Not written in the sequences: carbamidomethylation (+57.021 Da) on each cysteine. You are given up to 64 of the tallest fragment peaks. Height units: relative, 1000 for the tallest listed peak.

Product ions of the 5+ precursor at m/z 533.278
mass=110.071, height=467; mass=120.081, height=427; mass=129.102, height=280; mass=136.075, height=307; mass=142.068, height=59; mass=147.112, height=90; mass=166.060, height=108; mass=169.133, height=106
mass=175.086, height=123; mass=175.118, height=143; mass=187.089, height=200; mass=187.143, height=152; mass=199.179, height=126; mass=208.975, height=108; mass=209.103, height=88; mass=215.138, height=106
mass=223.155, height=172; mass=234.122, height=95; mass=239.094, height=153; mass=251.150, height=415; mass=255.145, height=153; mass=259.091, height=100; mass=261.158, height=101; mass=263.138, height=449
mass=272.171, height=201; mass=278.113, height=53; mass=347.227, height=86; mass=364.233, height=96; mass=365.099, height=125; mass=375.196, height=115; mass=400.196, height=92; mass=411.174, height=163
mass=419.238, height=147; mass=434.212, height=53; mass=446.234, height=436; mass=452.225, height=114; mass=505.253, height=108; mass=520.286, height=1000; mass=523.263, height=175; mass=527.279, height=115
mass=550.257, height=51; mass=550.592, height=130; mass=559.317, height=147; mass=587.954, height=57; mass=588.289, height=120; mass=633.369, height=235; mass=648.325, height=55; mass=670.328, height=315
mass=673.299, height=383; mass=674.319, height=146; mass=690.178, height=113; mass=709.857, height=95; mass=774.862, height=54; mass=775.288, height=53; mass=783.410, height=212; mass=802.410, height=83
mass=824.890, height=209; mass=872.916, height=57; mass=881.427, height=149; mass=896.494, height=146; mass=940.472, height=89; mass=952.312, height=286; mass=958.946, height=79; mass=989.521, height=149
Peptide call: HINSAFLIYNAADDKENLITFPR, probability 0.99
PTMs: none
Chemical formula: C121H184N32O36
Intensity explained: 52%
Protein: Acetyl-coenzyme A thioesterase (ACOT12, Q8WYK0)
Residues: 280-302
Protein's organism: Homo sapiens
Neutral mass: 2661.354 Da
Matched peaks: 175.118 = y1 | 272.171 = y2 | 419.238 = y3 | 520.286 = y4 | 633.369 = y5 | 559.317 = y9++ | 709.857 = y12++ | 802.410 = y14++ | 940.472 = y16++ | 251.150 = b2 | 452.225 = b4 | 523.263 = b5 | 670.328 = b6 | 783.410 = b7 | 896.494 = b8 | 958.946 = b17++ | 255.145 = y2-NH3 | 434.212 = b4-H2O | 505.253 = b5-H2O | 223.155 = a2 | 187.143 = IT-CO internal | 215.138 = IT internal | 261.158 = FL internal | 278.113 = YN internal | 110.071 = H immonium | 120.081 = F immonium | 136.075 = Y immonium

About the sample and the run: The sample was sourced from Homo sapiens. Digestion of the proteins employed trypsin. How were the ions fragmented? By HCD.